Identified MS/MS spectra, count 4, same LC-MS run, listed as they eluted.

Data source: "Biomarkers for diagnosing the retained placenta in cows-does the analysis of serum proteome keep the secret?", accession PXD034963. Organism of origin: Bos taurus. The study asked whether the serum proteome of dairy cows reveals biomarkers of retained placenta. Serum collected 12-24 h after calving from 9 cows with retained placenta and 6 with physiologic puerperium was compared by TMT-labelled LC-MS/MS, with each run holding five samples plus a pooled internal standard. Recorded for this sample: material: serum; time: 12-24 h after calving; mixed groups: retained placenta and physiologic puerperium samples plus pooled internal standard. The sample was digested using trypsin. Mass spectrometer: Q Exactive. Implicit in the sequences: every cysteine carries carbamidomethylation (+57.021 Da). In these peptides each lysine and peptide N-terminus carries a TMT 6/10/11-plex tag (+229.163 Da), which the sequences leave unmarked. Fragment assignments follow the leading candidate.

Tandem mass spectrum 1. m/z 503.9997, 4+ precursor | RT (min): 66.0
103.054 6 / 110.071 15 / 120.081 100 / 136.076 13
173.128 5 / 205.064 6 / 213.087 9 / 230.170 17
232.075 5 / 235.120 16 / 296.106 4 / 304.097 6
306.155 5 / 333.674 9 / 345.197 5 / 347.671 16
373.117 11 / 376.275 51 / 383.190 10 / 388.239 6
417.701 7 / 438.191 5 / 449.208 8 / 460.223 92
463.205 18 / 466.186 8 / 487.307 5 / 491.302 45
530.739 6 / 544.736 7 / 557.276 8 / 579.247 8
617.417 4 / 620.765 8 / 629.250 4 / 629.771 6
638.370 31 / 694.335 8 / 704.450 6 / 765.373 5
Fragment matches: 376.275 is y1 +K; 491.302 is y2 +D; 638.370 is y3 +F; 345.197 is b1 +D; 460.223 is b2 +D; 557.276 is b3 +P; 694.335 is b4 +H; 347.671 is b4 2+; 765.373 is b5 +A; 383.190 is b5 2+; 463.205 is b6 2+ +C; 544.736 is b7 2+ +Y; 579.247 is b8-H2O 2+; 629.771 is b9-H2O 2+; 213.087 is internal-DP; 232.075 is internal-AC; 235.120 is internal-PH; 306.155 is internal-PHA; 466.186 is internal-PHAC; 629.250 is internal-PHACY; 110.071 is imm(H); 120.081 is imm(F); 136.076 is imm(Y); 230.170 is whole tag
Peptide call: DDPHACYSTVFDK
P(correct): 99%
Cleavages seen: 10 of 12
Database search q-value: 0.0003

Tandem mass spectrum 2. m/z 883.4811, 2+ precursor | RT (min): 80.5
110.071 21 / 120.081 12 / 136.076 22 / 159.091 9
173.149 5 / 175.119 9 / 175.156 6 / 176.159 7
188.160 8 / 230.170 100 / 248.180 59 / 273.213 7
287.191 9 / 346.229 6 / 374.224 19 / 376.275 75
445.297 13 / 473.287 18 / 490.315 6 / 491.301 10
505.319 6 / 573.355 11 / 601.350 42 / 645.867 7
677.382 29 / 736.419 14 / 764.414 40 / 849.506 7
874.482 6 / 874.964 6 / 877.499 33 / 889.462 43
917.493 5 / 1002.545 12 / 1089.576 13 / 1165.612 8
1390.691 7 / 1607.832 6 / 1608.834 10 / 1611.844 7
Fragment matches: 376.275 is y1 +K; 491.301 is y2 +D; 677.382 is y3 +W; 889.462 is y5 +PD; 1002.545 is y6 +L; 1165.612 is y7 +Y; 287.191 is b1 +G; 374.224 is b2 +S; 473.287 is b3 +V; 601.350 is b4 +Q; 764.414 is b5 +Y; 877.499 is b6 +L; 1089.576 is b8 +PD; 1390.691 is b10 +WD; 346.229 is a2; 445.297 is a3; 573.355 is a4; 736.419 is a5; 849.506 is a6; 874.482 is parent-H2O 2+; 874.964 is parent-NH3 2+; 136.076 is imm(Y); 159.091 is imm(W); 230.170 is whole tag
Peptide call: GSVQYLPDWDK
P(correct): 99%
Cleavages seen: 9 of 10
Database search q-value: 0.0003

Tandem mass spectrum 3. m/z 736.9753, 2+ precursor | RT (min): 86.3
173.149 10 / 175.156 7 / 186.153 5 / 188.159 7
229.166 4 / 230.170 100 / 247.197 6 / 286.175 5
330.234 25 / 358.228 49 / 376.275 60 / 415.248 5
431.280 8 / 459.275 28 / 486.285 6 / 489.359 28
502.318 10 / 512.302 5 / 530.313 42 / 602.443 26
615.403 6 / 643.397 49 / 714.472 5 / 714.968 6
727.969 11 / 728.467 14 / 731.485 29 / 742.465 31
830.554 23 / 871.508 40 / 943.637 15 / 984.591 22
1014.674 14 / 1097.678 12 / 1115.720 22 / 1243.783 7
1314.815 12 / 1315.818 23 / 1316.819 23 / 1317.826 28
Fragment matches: 376.275 is y1 +K; 489.359 is y2 +L; 602.443 is y3 +L; 731.485 is y4 +E; 830.554 is y5 +V; 943.637 is y6 +L; 1014.674 is y7 +A; 1115.720 is y8 +T; 358.228 is b1 +Q; 459.275 is b2 +T; 530.313 is b3 +A; 643.397 is b4 +L; 742.465 is b5 +V; 871.508 is b6 +E; 984.591 is b7 +L; 1097.678 is b8 +L; 512.302 is b3-H2O; 330.234 is a1; 431.280 is a2; 502.318 is a3; 615.403 is a4; 714.472 is a5; 727.969 is parent-H2O 2+; 728.467 is parent-NH3 2+; 286.175 is internal-TAL; 230.170 is whole tag
Peptide call: QTALVELLK
P(correct): 99%
Cleavages seen: 8 of 8
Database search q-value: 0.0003

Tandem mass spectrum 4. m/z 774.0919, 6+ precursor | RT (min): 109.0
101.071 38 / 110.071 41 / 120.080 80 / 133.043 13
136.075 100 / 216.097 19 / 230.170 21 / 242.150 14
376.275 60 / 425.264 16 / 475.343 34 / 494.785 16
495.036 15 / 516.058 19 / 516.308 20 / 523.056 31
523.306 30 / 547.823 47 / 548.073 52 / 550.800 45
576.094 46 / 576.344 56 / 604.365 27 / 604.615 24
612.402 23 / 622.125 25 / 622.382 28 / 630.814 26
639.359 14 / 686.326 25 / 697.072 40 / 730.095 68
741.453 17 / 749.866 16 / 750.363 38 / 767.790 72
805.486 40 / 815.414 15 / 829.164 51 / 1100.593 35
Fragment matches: 376.275 is y1 +K; 475.343 is y2 +V; 612.402 is y3 +H; 1100.593 is y7; 550.800 is y7 2+; 630.814 is y8 2+ +C; 815.414 is y11 2+ +LQQ; 425.264 is b3 2+ +FKD; 639.359 is b7 2+; 697.072 is b12 3+; 730.095 is b13 3+ +V; 767.790 is b14 3+ +L; 805.486 is b15 3+ +I; 829.164 is b16 3+ +A; 686.326 is y9-NH3 2+; 749.866 is y10-H2O 2+; 750.363 is y10-NH3 2+; 216.097 is internal-SQ; 242.150 is internal-LQ; 101.071 is imm(Q); 110.071 is imm(H); 120.080 is imm(F); 133.043 is imm(C(cam)); 136.075 is imm(Y); 230.170 is whole tag
Peptide call: FKDLGEEHFKGLVLIAFSQYLQQCPFDEHVK
P(correct): 90%
Cleavages seen: 13 of 30
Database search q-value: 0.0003